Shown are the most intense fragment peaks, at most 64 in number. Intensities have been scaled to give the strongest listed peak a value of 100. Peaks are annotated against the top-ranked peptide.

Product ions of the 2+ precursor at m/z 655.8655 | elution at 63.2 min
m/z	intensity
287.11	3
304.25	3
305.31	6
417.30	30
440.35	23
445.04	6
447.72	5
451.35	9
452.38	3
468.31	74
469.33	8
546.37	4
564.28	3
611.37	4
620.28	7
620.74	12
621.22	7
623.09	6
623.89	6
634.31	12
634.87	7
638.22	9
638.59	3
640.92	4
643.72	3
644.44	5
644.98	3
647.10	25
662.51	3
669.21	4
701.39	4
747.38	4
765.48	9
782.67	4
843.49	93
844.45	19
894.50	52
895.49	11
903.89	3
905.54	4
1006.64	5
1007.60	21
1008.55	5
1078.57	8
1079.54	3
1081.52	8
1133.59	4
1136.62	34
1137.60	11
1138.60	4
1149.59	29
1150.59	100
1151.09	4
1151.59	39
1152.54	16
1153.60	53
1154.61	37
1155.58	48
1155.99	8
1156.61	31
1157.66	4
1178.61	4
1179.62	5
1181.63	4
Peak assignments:
- 287.11: y2-NH3
- 304.25: y2
- 417.30: y3
- 440.35: a1
- 468.31: b1
- 469.33: b1 13C
- 546.37: y4
- 634.31: b3-H2O
- 647.10: p-H2O^2
- 747.38: b4-H2O
- 765.48: b4
- 843.49: y7
- 844.45: y7 13C
- 894.50: b5
- 895.49: b5 13C
- 1007.60: b6
- 1008.55: b6 13C
- 1136.62: b7
- 1137.60: b7 13C
Call: [+304.2071]-YPSLELER (very strong)
Mods: a TMTpro tag on the N-terminus; Theoretical neutral mass: 1309.7203 Da; Precursor mass error: -2.9 ppm; Bond coverage: 5 of 7; Precursor neutral mass: 1309.716 Da; Order not fixed by the main ion series: P2-L4

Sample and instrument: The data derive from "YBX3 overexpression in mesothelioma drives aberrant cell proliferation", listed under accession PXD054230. Source organism: Homo sapiens. Sample conditions: material: cultured cells; mixed conditions: mesothelioma patient-derived cell lines 7T, 8T, 13T and healthy primary control cells. Proteins were subjected to digestion with trypsin. The instrument was Orbitrap Fusion Lumos, and the fragmentation method was CID. Fragment masses are of low resolution, good to about 0.5 m/z.